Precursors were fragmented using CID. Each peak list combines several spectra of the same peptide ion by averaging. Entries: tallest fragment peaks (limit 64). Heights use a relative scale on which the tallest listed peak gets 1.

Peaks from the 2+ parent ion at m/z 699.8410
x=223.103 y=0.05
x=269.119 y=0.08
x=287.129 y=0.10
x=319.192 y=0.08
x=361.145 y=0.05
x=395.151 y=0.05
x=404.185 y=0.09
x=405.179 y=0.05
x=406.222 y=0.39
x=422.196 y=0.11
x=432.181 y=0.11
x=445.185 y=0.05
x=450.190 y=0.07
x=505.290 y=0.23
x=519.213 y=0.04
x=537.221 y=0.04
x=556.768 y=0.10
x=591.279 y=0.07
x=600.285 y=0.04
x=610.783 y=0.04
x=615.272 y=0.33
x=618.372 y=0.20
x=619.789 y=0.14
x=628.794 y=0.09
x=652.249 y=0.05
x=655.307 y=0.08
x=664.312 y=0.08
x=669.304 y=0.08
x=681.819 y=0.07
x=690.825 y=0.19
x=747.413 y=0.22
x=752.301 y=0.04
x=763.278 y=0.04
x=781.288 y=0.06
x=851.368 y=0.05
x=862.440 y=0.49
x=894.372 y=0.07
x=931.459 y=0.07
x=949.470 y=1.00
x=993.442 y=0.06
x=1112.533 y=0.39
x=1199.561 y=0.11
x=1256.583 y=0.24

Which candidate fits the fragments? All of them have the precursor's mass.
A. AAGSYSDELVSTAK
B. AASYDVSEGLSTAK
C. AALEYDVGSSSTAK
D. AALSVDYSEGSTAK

A (AAGSYSDELVSTAK).

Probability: 99%
Ions assigned:
269.12  b4-H2O
287.13  b4
319.19  y3
395.15  int GSYS
406.22  y4
422.20  a5
432.18  b5-H2O
445.19  int SDEL
450.19  b5
505.29  y5
519.21  b6-H2O
537.22  b6
556.77  y10²⁺
591.28  y11-H2O²⁺
600.29  y11²⁺
618.37  y6
619.79  y12-H2O²⁺
628.79  y12²⁺
652.25  b7
655.31  y13-H2O²⁺
664.31  y13²⁺
690.83  parent-H2O²⁺
747.41  y7
763.28  b8-H2O
781.29  b8
862.44  y8
894.37  b9
931.46  y9-H2O
949.47  y9
993.44  b10
1112.53  y10
1199.56  y11
1256.58  y12